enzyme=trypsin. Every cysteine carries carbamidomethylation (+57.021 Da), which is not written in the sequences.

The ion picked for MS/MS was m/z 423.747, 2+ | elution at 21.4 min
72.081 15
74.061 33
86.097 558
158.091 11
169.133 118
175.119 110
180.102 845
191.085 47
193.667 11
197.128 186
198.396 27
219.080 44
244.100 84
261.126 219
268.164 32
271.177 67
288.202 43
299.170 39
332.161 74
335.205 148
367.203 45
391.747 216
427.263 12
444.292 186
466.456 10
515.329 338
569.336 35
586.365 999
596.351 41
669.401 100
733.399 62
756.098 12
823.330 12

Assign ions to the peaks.
175.119: y1; 288.202: y2; 444.292: y4; 515.329: y5; 586.365: y6; 733.399: y7; 367.203: y7++; 261.126: b2; 332.161: b3; 158.091: y1-NH3; 271.177: y2-NH3; 427.263: y4-NH3; 569.336: y6-NH3; 669.401: y7-CH4SO; 335.205: y7-CH4SO++; 197.128: b2-CH4SO; 268.164: b3-CH4SO; 391.747: precursor-CH4SO++; 191.085: internal M(ox)A-CO; 219.080: internal M(ox)A; 299.170: internal AAGV; 72.081: V immonium; 86.097: L/I immonium

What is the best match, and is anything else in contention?
LM(ox)AAGVIR [99%]

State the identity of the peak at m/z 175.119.
m/z 175.119 is y1: the last residue (R), charge 1+.

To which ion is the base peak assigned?
Identity of m/z 586.365: y6 - the last 6 residues (AAGVIR), charge 1+.